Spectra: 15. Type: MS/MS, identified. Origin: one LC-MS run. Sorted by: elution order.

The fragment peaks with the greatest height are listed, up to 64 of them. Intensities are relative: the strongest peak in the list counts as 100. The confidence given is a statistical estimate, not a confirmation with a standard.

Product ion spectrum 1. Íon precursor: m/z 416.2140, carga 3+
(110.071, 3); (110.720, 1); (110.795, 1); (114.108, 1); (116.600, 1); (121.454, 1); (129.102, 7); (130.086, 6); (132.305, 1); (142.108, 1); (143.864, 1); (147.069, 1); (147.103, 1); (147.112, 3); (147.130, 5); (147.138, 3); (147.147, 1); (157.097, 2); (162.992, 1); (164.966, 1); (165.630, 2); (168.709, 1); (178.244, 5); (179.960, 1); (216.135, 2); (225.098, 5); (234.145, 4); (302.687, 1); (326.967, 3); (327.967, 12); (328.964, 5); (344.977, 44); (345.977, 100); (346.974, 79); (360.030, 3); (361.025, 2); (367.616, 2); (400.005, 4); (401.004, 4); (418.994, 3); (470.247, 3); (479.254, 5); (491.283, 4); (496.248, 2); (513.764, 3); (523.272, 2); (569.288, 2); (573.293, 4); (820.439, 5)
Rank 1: TTSHSEIKESK
ID confidence: 90%
Precursor mass error: +0.1 ppm
Bond coverage: 7 of 10
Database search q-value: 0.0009
Measured neutral mass: 1245.620 Da
Stretches of unproven order: T2-S3, S5-E6, K8-E9
Explained peaks: 147.112 y1 +K | 234.145 y2 +S | 491.283 y4 +KE | 302.687 y5^2+ +I | 820.439 y7 +SE | 479.254 y8^2+ +H | 573.293 y10^2+ +TS | 129.102 y1-H2O | 130.086 y1-NH3 | 216.135 y2-H2O | 470.247 y8-H2O^2+ | 513.764 y9-H2O^2+ | 110.071 imm(H)

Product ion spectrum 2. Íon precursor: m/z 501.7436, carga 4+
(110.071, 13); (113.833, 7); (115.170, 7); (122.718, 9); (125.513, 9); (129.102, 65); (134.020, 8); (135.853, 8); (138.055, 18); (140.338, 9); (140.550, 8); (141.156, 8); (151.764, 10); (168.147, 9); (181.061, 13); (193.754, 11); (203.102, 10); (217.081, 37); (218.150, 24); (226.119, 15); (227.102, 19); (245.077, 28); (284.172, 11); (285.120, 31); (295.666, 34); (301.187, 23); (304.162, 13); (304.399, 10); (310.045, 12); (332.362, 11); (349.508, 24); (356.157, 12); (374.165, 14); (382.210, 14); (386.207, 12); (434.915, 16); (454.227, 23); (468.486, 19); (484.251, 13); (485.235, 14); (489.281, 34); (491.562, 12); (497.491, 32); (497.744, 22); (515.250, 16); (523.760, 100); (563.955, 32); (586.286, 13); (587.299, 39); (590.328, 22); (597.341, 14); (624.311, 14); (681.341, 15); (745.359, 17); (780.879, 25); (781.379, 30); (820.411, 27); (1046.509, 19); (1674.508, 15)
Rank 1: DEAKAEADKPETETGKER
ID confidence: 99%
Precursor mass error: +0.5 ppm
Bond coverage: 9 of 17
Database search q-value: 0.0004
Measured neutral mass: 2002.945 Da
Stretches of unproven order: D1-E2, A3-K4, A7-K9, P10-E11, T12-E13, G15-K16, E17-R18
Explained peaks: 304.162 y2 +ER | 489.281 y4 +GK | 590.328 y5 +T | 295.666 y5^2+ | 820.411 y7 +TE | 1046.509 y9 +PE | 523.760 y9^2+ | 349.508 y9^3+ | 454.227 y12^3+ +ADK | 745.359 y13^2+ +E | 780.879 y14^2+ +A | 587.299 y16^3+ +AK | 245.077 b2 +DE | 515.250 b5 +AKA | 217.081 a2 | 497.491 parent-NH3^4+ | 227.102 PE internal | 497.744 parent-NH3^4+ 13C | 781.379 y14^2+ 13C

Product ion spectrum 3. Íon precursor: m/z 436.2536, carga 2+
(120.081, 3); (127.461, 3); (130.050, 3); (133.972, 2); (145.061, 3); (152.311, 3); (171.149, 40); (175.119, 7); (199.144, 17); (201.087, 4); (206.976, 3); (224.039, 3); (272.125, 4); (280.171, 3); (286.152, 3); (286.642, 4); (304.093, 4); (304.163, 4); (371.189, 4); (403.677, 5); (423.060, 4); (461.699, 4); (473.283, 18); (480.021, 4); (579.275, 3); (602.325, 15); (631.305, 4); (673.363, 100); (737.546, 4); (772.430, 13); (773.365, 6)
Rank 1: VVAEAVQR
ID confidence: 98%
Precursor mass error: +0.4 ppm
Bond coverage: 5 of 7
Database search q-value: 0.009
Species: Streptococcus pneumoniae
Measured neutral mass: 870.493 Da
Stretches of unproven order: A5-Q7
Explained peaks: 175.119 y1 +R | 473.283 y4 +AVQ | 602.325 y5 +E | 673.363 y6 +A | 772.430 y7 +V | 199.144 b2 +VV | 286.152 y2-NH3 | 171.149 a2 | 201.087 AE internal | 272.125 AEA internal | 371.189 VAEA internal

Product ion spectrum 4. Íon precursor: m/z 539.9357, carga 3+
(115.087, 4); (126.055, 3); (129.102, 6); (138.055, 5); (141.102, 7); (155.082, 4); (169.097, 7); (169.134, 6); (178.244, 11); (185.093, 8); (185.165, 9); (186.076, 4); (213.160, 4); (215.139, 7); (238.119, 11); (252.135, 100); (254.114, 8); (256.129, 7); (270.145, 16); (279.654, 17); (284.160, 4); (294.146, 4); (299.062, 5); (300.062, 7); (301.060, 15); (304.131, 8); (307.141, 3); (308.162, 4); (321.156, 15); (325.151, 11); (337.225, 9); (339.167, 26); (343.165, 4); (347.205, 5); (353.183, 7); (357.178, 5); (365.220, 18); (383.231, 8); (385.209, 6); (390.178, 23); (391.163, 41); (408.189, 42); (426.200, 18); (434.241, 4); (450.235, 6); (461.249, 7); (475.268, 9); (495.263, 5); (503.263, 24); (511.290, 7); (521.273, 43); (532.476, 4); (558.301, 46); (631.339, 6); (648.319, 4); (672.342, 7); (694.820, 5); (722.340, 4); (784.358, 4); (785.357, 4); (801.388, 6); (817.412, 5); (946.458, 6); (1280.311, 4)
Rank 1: IVKM[+15.9949]DVDENPNTAR
ID confidence: 99%
Precursor mass error: +1.5 ppm
Bond coverage: 7 of 13
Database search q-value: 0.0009
Measured neutral mass: 1616.785 Da
Stretches of unproven order: I1-V2, K3-D7, T12-A13
Explained peaks: 347.205 y3 +TAR | 461.249 y4 +N | 558.301 y5 +P | 279.654 y5^2+ | 672.342 y6 +N | 801.388 y7 +E | 213.160 b2 +IV | 817.412 b7 | 946.458 b8 +E | 722.340 b13^2+ | 784.358 y7-NH3 | 185.165 a2 | 785.357 y7-NH3 13C

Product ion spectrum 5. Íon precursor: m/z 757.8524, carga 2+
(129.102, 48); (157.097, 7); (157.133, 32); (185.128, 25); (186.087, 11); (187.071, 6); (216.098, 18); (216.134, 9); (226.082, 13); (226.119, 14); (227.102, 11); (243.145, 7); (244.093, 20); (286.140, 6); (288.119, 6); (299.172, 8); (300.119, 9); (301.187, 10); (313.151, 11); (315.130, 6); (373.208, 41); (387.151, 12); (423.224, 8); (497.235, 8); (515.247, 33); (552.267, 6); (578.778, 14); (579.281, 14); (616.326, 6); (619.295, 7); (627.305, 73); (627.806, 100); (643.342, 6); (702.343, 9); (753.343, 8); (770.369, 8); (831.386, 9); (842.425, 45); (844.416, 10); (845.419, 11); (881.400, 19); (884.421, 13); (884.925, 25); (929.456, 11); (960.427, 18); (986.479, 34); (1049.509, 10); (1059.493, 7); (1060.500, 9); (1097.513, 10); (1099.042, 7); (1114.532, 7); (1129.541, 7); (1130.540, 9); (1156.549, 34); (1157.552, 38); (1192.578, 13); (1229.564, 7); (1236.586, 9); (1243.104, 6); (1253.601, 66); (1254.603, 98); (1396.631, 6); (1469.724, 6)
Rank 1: VGEDQGSPEVTDGPK
ID confidence: 99%
Precursor mass error: +0.4 ppm
Bond coverage: 8 of 14
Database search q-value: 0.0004
Species: Streptococcus pneumoniae
Measured neutral mass: 1513.690 Da
Stretches of unproven order: V1-G2, P8-E9, V10-D12, G13-K15
Explained peaks: 301.187 y3 +GPK | 616.326 y6 +VTD | 842.425 y8 +PE | 929.456 y9 +S | 986.479 y10 +G | 1114.532 y11 +Q | 1229.564 y12 +D | 157.097 b2 +VG | 286.140 b3 +E | 1097.513 y11-NH3 | 129.102 a2
Another precursor seems to contribute: IANENTGEVSNKPSDSKPPVEESNQPEK, 4+, precursor 756.87. Ions: 185.128 b2 | 299.172 b3 | 373.208 y3 | 702.343 y6 | 831.386 y7 | 960.427 y8 | 1059.493 y9 | 1156.549 y10 | 1253.601 y11

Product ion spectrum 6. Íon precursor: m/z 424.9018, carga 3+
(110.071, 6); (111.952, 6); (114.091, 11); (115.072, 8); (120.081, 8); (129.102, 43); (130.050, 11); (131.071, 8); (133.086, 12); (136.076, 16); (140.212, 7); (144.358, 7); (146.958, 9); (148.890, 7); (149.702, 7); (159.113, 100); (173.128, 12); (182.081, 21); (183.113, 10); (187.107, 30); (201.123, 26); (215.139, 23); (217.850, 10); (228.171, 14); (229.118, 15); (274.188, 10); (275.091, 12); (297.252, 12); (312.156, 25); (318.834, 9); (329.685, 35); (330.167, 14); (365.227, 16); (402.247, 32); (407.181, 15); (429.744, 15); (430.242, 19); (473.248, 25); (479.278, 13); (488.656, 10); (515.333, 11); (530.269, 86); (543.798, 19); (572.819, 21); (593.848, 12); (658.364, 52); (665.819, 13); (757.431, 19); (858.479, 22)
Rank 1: SVEVTVKGPGSGR
ID confidence: 99%
Precursor mass error: +0.2 ppm
Bond coverage: 7 of 12
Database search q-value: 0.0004
Species: Streptococcus pneumoniae
Measured neutral mass: 1271.684 Da
Stretches of unproven order: S1-V2, P9-R13
Explained peaks: 473.248 y5 | 530.269 y6 +G | 658.364 y7 +K | 329.685 y7^2+ | 757.431 y8 +V | 858.479 y9 +T | 429.744 y9^2+ | 479.278 y10^2+ +V | 543.798 y11^2+ +E | 187.107 b2 +SV | 159.113 a2 | 173.128 VT-CO internal | 183.113 VT-H2O internal | 201.123 VT internal | 228.171 VK internal | 229.118 VE internal | 312.156 EVT-H2O internal | 330.167 EVT internal

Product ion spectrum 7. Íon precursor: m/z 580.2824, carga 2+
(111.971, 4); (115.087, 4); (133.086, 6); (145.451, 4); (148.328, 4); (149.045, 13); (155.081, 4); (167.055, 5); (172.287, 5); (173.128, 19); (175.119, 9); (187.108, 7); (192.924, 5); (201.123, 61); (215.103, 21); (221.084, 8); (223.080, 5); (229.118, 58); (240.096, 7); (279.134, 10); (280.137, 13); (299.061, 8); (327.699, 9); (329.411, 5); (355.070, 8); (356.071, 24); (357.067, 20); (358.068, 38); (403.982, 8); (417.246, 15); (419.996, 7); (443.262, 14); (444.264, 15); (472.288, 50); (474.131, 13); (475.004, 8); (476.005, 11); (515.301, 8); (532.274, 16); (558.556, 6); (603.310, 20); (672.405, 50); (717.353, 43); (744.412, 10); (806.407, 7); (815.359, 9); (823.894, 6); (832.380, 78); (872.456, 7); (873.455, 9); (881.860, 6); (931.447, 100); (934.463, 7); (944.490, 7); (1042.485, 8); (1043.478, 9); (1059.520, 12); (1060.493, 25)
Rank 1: VEVDNADIER
ID confidence: 99%
Precursor mass error: -1.2 ppm
Bond coverage: 8 of 9
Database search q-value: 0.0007
Species: Streptococcus pneumoniae
Measured neutral mass: 1158.550 Da
Stretches of unproven order: I8-E9
Explained peaks: 175.119 y1 +R | 417.246 y3 +IE | 532.274 y4 +D | 603.310 y5 +A | 717.353 y6 +N | 832.380 y7 +D | 931.447 y8 +V | 1060.493 y9 +E | 229.118 b2 +VE | 815.359 y7-NH3 | 1042.485 y9-H2O | 201.123 a2 | 187.108 VD-CO internal | 215.103 VD internal

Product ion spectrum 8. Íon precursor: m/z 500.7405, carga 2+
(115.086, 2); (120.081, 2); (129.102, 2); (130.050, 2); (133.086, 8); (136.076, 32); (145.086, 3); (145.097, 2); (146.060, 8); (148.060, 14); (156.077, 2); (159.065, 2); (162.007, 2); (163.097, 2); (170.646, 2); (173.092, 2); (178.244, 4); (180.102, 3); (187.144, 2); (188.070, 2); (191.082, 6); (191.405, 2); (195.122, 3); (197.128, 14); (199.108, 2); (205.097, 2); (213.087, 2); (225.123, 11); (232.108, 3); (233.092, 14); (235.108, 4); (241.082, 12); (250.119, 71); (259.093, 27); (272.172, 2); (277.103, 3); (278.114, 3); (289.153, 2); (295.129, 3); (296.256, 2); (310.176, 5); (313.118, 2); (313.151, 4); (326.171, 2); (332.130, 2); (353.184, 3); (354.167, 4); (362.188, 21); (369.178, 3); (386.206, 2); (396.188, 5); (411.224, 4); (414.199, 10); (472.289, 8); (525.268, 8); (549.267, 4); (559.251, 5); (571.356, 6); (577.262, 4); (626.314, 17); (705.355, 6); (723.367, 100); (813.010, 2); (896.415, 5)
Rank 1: NYPTNTYK
ID confidence: 99%
Precursor mass error: +0.3 ppm
Bond coverage: 5 of 7
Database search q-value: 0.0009
Measured neutral mass: 999.466 Da
Stretches of unproven order: N1-Y2, Y7-K8
Explained peaks: 310.176 y2 +YK | 411.224 y3 +T | 525.268 y4 +N | 626.314 y5 +T | 723.367 y6 +P | 362.188 y6^2+ | 278.114 b2 +NY | 129.102 y1-H2O | 705.355 y6-H2O | 353.184 y6-H2O^2+ | 250.119 a2 | 199.108 PT internal | 313.151 PTN internal | 414.199 PTNT internal | 577.262 PTNTY internal | 136.076 imm(Y)

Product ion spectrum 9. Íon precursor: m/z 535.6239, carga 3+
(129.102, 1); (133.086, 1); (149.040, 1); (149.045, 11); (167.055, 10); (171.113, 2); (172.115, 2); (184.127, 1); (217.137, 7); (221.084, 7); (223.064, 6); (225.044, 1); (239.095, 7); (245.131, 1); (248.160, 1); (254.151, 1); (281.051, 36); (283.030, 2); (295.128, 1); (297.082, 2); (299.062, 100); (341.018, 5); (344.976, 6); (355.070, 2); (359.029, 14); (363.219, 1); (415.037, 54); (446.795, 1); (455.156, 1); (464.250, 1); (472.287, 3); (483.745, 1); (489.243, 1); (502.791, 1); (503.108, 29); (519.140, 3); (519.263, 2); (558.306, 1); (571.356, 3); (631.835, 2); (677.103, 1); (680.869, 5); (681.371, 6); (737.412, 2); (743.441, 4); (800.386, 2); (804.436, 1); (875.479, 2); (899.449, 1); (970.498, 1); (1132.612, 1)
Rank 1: MIVEEKADKALETK
ID confidence: 90%
Precursor mass error: +0.5 ppm
Bond coverage: 6 of 13
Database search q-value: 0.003
Measured neutral mass: 1603.850 Da
Stretches of unproven order: V3-E4, E5-K6, D8-E12, T13-K14
Explained peaks: 248.160 y2 +TK | 804.436 y7 | 875.479 y8 +A | 1132.612 y10 +EK | 680.869 y12^2+ +VE | 737.412 y13^2+ +I | 245.131 b2 +MI | 129.102 y1-H2O | 558.306 y10-NH3^2+ | 217.137 a2 | 681.371 y12^2+ 13C

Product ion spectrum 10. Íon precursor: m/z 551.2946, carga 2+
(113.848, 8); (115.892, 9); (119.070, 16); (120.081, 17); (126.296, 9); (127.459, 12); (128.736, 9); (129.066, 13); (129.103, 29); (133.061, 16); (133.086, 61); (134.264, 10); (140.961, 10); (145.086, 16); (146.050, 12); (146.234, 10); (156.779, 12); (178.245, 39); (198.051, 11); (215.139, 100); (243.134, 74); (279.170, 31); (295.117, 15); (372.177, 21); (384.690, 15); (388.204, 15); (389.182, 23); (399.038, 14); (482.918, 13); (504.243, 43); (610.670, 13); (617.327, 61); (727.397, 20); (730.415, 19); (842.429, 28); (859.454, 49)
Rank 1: LEEILKNEN
ID confidence: 99%
Precursor mass error: +3.0 ppm
Bond coverage: 5 of 8
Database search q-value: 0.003
Species: Streptococcus pneumoniae
Measured neutral mass: 1100.575 Da
Stretches of unproven order: L1-E2, K6-E8
Explained peaks: 133.061 y1 +N | 504.243 y4 +KNE | 617.327 y5 +L | 730.415 y6 +I | 859.454 y7 +E | 243.134 b2 +LE | 372.177 b3 +E | 842.429 y7-NH3 | 215.139 a2

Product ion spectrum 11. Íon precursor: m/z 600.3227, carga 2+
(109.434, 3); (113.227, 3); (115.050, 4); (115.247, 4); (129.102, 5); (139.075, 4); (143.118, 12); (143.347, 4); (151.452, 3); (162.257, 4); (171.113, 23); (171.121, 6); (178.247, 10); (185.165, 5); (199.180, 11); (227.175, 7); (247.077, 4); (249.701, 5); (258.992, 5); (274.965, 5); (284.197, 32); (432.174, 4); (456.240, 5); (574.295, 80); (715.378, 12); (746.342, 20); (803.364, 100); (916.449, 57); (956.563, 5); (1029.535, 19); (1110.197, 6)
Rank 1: AVILGGDPSSGAR
ID confidence: 90%
Precursor mass error: +0.2 ppm
Bond coverage: 5 of 12
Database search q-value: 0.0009
Species: Streptococcus pneumoniae
Measured neutral mass: 1198.631 Da
Stretches of unproven order: A1-V2, G6-D7, P8-R13
Explained peaks: 574.295 y6 | 746.342 y8 +GD | 803.364 y9 +G | 916.449 y10 +L | 1029.535 y11 +I | 171.113 b2 +AV | 284.197 b3 +I | 143.118 a2 | 115.050 GG internal | 199.180 IL-CO internal | 227.175 IL internal

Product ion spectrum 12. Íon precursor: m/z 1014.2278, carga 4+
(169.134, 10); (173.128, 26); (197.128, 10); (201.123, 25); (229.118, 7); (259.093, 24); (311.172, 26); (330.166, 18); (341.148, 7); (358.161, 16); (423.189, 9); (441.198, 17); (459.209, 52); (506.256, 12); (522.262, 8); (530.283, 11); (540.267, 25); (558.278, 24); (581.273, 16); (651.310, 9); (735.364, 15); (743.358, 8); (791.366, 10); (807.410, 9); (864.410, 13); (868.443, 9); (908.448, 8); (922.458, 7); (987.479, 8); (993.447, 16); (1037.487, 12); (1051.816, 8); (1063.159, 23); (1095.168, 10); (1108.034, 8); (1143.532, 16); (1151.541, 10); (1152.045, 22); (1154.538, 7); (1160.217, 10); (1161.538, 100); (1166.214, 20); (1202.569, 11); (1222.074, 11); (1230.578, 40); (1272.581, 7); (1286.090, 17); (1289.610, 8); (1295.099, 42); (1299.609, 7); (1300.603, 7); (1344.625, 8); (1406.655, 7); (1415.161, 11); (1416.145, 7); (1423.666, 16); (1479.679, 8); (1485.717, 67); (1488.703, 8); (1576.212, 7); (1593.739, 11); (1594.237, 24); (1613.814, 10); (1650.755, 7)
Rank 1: TVEEVPVNPNEGTVEGTSNQETEKPVQPAEETQTNSGK
ID confidence: 98%
Precursor mass error: -2.8 ppm
Bond coverage: 20 of 37
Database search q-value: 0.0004
Species: Streptococcus pneumoniae
Measured neutral mass: 4052.882 Da
Stretches of unproven order: T1-V2, P6-V7, P9-E11, G12-T13, G16-T17, N19-E21, T22-E23, P25-Q27, P28-A29, T32-Q33, T34-K38
Explained peaks: 506.256 y5 | 735.364 y7 +TQ | 864.410 y8 +E | 993.447 y9 +E | 1161.538 y11 +PA | 581.273 y11^2+ | 1485.717 y14 +PVQ | 743.358 y14^2+ | 1613.814 y15 +K | 807.410 y15^2+ | 922.458 y17^2+ +TE | 1108.034 y20^2+ +NQE | 1151.541 y21^2+ +S | 1230.578 y23^2+ +GT | 1295.099 y24^2+ +E | 1344.625 y25^2+ +V | 1423.666 y27^2+ +GT | 1593.739 y30^2+ +PNE | 1650.755 y31^2+ +N | 1166.214 y33^3+ +PV | 201.123 b2 +TV | 330.166 b3 +E | 459.209 b4 +E | 558.278 b5 +V | 868.443 b8 +PVN | 1143.532 y11-H2O | 1272.581 y12-NH3 | 1222.074 y23-NH3^2+ | 1286.090 y24-H2O^2+ | 1415.161 y27-NH3^2+ | 1479.679 y28-NH3^2+ | 441.198 b4-H2O | 540.267 b5-H2O | 173.128 a2 | 530.283 a5 | 169.134 VP-CO internal | 197.128 VP internal | 229.118 VE internal | 259.093 EE internal | 311.172 PVN internal | 341.148 PNE internal | 358.161 VEE internal | 651.310 PVNPNE internal | 1152.045 y21^2+ 13C | 1594.237 y30^2+ 13C

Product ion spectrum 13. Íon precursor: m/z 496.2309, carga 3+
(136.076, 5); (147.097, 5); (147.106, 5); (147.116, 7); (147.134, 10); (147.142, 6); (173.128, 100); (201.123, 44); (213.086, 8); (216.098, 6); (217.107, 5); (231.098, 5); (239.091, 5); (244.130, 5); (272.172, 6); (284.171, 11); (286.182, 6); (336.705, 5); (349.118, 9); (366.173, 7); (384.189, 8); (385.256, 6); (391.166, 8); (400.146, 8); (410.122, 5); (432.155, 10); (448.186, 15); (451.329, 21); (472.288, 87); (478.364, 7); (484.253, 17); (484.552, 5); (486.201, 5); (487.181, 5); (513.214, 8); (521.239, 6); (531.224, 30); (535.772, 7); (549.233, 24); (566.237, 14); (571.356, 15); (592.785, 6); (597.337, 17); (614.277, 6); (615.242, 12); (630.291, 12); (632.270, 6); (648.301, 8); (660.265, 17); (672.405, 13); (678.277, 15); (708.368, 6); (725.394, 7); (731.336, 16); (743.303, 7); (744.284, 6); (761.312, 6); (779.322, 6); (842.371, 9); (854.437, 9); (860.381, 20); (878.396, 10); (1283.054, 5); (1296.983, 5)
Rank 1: QSSDSQEQLAEHK
ID confidence: 90%
Precursor mass error: +0.9 ppm
Bond coverage: 8 of 12
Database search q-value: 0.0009
Measured neutral mass: 1485.671 Da
Stretches of unproven order: Q1-S2, D4-Q6, A10-E11
Explained peaks: 147.116 y1 +K | 284.171 y2 +H | 484.253 y4 +AE | 597.337 y5 +L | 725.394 y6 +Q | 854.437 y7 +E | 592.785 y10^2+ +DSQ | 216.098 b2 +QS | 708.368 y6-NH3 | 400.146 b4-H2O | 487.181 b5-H2O | 615.242 b6-H2O | 744.284 b7-H2O

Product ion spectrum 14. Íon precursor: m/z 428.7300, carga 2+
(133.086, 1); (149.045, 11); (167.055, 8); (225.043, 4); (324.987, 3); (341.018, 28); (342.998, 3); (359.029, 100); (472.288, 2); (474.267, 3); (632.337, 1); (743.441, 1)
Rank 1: [-17.0265]-QISAGELR
ID confidence: 90%
Precursor mass error: +0.5 ppm
Bond coverage: 2 of 7
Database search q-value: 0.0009
Species: Streptococcus pneumoniae
Measured neutral mass: 855.445 Da
Stretches of unproven order: Q1-I2, S3-A4, G5-R8
Explained peaks: 474.267 y4 | 632.337 y6 +SA

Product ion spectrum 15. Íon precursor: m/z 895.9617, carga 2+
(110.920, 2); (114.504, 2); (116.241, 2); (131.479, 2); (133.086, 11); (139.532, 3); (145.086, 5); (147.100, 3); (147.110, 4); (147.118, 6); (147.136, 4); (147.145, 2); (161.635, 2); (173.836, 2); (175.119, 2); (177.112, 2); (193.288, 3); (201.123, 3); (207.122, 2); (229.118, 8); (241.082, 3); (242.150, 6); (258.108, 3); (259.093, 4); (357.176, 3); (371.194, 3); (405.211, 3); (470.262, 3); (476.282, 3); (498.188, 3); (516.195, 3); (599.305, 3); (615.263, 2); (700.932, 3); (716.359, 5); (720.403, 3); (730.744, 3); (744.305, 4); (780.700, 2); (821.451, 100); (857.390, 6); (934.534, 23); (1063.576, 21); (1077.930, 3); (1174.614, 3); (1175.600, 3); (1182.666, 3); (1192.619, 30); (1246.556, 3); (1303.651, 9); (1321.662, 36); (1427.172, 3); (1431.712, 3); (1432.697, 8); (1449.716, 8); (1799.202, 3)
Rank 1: LDIQEEEIPFTTVTR
ID confidence: 99%
Precursor mass error: -0.5 ppm
Bond coverage: 9 of 14
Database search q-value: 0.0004
Measured neutral mass: 1789.909 Da
Stretches of unproven order: L1-D2, P9-T11, T12-T14
Explained peaks: 175.119 y1 +R | 476.282 y4 +TVT | 821.451 y7 +PFT | 934.534 y8 +I | 1063.576 y9 +E | 1192.619 y10 +E | 1321.662 y11 +E | 1449.716 y12 +Q | 229.118 b2 +LD | 470.262 b4 +IQ | 599.305 b5 +E | 857.390 b7 +EE | 1174.614 y10-H2O | 1175.600 y10-NH3 | 1303.651 y11-H2O | 1431.712 y12-H2O | 1432.697 y12-NH3 | 716.359 y12-H2O^2+ | 201.123 a2 | 241.082 EE-H2O internal | 242.150 IQ internal | 258.108 QE internal | 259.093 EE internal | 357.176 DIQ internal | 371.194 IQE internal | 516.195 QEEE internal

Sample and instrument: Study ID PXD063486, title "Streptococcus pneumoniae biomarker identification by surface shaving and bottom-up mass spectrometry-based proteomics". The sample analysed here came from Streptococcus pneumoniae. The sample: strain: CCUG 17113; material: intact cells (surface-shaved peptides); medium: Columbia agar with 5% horse blood; time: 18 h (stationary phase); extract: trypsin surface shaving; method: Orbitrap Fusion Lumos, DDA. For digestion, trypsin was used.